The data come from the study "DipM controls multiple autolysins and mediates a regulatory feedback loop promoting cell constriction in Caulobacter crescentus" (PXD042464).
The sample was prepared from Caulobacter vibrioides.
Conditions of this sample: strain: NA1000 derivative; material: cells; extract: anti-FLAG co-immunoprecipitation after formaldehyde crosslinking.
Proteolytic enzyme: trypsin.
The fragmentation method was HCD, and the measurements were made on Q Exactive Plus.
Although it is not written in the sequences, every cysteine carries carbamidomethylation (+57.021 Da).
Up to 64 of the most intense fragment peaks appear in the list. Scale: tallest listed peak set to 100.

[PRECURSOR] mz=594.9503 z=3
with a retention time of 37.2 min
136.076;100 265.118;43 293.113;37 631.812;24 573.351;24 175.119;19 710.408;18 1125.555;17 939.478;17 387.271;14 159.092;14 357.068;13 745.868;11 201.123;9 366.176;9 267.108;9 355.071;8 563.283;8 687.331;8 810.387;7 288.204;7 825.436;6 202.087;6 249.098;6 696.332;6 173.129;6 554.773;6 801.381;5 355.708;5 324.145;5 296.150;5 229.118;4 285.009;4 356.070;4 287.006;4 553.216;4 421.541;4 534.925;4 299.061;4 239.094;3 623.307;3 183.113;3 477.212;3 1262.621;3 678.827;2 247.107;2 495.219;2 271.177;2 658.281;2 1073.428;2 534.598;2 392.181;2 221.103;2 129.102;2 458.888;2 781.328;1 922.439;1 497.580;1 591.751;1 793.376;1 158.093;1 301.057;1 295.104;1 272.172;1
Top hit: YEVEHWNDHWVIR
Chance of being right: 99%
Molecular formula: C83H111N23O22; Precursor error: +0.9 ppm; Matched intensity: 84%; Observed mass: 1781.829 Da; Residues whose order the peaks leave open: none
Peak labels:
mz,ion
175.119,y(1)
288.204,y(2)
387.271,y(3)
573.351,y(4)
710.408,y(5)
355.708,y(5)(2+)
825.436,y(6)
939.478,y(7)
1125.555,y(8)
563.283,y(8)(2+)
1262.621,y(9)
631.812,y(9)(2+)
696.332,y(10)(2+)
745.868,y(11)(2+)
497.580,y(11)(3+)
810.387,y(12)(2+)
293.113,b(2)
392.181,b(3)
658.281,b(5)
1073.428,b(8)
158.093,y(1)-17
271.177,y(2)-17
554.773,y(8)-17(2+)
687.331,y(10)-18(2+)
801.381,y(12)-18(2+)
265.118,a(2)
201.123,internal-EV-28
229.118,internal-EV
249.098,internal-EH-18
267.108,internal-EH
296.150,internal-HW-28
324.145,internal-HW
366.176,internal-VEH
495.219,internal-EVEH
553.216,internal-HWND
136.076,imm Y
159.092,imm W